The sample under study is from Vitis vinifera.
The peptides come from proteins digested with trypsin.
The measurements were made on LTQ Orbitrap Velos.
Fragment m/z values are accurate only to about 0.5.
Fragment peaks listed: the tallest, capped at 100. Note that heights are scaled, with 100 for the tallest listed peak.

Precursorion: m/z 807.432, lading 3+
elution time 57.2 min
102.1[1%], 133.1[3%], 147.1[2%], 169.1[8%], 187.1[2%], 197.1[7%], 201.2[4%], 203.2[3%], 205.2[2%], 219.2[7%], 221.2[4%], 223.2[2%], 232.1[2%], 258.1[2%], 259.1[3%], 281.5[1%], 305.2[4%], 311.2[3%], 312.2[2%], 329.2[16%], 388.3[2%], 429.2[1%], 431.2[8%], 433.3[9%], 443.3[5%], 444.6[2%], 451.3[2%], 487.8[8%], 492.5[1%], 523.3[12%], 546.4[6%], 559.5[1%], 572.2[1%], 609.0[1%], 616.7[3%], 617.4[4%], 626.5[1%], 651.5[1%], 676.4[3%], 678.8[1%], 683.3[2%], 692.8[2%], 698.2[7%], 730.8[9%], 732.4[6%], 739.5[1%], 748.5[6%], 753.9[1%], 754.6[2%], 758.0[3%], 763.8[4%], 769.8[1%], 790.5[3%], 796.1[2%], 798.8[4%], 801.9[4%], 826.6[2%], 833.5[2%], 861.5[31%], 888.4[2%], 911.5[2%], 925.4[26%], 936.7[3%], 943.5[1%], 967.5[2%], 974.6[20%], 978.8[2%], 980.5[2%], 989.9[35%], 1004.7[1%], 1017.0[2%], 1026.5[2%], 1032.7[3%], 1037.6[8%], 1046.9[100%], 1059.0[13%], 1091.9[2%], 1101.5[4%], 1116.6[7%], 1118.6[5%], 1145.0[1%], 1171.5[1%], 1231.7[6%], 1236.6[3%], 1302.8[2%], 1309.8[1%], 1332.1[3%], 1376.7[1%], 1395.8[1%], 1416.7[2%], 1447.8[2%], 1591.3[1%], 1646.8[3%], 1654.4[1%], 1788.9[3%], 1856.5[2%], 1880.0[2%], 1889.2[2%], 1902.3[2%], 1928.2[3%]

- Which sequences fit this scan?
  [iTRAQ8plex]-QLGEEIAADANK[iTRAQ8plex]ENPVN (very strong, 99%)

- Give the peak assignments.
  133.1 -> y1 | 311.2 -> y3-H2O | 329.2 -> y3 | 431.2 -> b5^2 | 433.3 -> b1 | 443.3 -> y4 | 487.8 -> b6^2 | 523.3 -> b7^2 | 546.4 -> b2 | 732.4 -> b4 | 861.5 -> b5 | 925.4 -> b12^2 | 974.6 -> b6 | 989.9 -> b13^2 | 1037.6 -> b14-H2O^2 | 1046.9 -> b14^2 | 1116.6 -> b8 | 1118.6 -> y7 | 1231.7 -> b9 | 1416.7 -> b11